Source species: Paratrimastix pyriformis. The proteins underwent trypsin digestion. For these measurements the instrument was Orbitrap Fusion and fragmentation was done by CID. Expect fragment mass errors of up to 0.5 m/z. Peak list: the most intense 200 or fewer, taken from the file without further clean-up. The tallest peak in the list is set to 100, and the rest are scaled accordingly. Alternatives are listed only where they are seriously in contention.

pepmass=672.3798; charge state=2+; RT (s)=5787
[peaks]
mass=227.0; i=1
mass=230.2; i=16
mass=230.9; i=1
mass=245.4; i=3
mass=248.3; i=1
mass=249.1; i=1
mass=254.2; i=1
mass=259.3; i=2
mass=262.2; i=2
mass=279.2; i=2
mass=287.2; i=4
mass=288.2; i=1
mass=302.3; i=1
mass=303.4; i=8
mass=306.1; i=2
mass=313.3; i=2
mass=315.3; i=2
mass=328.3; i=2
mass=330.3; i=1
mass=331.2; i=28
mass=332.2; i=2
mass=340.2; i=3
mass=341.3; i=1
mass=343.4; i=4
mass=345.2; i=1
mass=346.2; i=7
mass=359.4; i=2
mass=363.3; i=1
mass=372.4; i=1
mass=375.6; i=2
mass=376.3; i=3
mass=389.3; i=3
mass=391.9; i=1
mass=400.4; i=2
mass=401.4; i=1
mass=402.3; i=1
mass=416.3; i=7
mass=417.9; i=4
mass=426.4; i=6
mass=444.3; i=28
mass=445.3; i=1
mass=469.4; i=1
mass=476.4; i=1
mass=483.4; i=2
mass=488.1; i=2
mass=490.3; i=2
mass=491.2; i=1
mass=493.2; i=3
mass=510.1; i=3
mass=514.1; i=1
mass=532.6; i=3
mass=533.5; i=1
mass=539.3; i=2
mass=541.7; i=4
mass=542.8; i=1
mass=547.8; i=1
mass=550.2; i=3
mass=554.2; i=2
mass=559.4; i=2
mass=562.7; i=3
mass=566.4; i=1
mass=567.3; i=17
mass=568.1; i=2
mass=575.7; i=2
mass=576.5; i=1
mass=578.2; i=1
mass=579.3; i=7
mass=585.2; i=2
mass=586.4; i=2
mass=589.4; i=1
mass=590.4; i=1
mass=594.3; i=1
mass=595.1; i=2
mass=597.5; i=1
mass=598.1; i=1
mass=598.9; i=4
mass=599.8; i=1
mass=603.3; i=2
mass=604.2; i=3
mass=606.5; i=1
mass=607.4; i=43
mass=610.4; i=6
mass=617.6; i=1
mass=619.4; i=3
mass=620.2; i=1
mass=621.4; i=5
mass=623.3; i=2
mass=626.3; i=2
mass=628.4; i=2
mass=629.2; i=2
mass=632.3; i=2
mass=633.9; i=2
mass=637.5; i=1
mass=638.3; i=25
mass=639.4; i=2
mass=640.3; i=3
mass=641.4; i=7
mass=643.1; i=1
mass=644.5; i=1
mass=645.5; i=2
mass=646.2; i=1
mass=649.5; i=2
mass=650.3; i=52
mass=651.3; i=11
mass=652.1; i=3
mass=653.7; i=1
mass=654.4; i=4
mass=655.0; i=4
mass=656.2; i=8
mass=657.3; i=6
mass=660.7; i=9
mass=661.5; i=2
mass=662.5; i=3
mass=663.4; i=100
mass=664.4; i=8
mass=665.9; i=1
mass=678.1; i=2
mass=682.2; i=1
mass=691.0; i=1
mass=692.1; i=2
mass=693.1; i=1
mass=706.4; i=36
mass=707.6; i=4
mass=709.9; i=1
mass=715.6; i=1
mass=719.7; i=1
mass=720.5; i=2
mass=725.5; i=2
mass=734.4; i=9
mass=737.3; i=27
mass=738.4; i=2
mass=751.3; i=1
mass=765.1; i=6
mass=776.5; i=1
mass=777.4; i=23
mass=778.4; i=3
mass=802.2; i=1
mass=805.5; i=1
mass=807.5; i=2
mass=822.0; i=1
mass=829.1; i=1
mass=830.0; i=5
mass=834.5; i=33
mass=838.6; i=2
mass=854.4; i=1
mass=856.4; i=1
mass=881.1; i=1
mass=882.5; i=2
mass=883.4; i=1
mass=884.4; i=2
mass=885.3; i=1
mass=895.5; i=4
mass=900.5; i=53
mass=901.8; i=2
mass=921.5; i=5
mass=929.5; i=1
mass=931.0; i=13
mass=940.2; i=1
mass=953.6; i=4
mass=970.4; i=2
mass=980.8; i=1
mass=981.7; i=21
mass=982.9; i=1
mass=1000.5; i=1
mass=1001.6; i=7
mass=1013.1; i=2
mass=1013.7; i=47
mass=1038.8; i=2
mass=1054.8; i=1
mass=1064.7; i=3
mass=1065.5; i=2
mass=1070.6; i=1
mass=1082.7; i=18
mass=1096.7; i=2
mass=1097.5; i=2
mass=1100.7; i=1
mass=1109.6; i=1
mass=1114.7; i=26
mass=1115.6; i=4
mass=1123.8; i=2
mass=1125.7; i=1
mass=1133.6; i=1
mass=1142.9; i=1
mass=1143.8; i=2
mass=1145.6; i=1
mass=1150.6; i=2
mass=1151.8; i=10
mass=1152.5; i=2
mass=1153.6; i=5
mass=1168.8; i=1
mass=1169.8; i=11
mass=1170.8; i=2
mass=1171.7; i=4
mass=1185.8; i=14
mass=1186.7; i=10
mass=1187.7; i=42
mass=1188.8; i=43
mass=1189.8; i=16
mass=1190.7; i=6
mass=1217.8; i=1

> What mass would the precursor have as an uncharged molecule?
Result 1342.745 Da; calc: (m/z − 1.00728) × 2.

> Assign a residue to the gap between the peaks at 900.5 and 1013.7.
The gap is 113.2, which matches leucine or isoleucine (L/I), residue mass 113.1.

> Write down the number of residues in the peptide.
It contains 10 residues.

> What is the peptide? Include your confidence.
(+229.16)-TLYVAGFTSR
Match confidence: very high, 99%

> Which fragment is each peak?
{"663.4": "prec-H2O++", "900.5": "y8", "1013.7": "y9", "607.4": "b3", "706.4": "b4", "834.5": "b6", "444.3": "b2", "331.2": "b1", "737.3": "y7", "638.3": "y6", "777.4": "b5", "981.7": "b7", "1082.7": "b8", "567.3": "y5", "1169.8": "b9", "1151.8": "b9-H2O", "416.3": "a2", "579.3": "a3", "346.2": "y3-NH3", "426.4": "b2-H2O", "621.4": "y6-NH3", "953.6": "a7", "707.6": "b4 isotope", "778.4": "b5 isotope", "493.2": "y4-NH3", "1064.7": "b8-H2O", "738.4": "y7 isotope", "639.4": "y6 isotope", "568.1": "y5 isotope", "1170.8": "b9 isotope", "1065.5": "b8-H2O isotope", "445.3": "b2 isotope"}

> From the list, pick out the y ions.
y5, y6, y7, y8 and y9.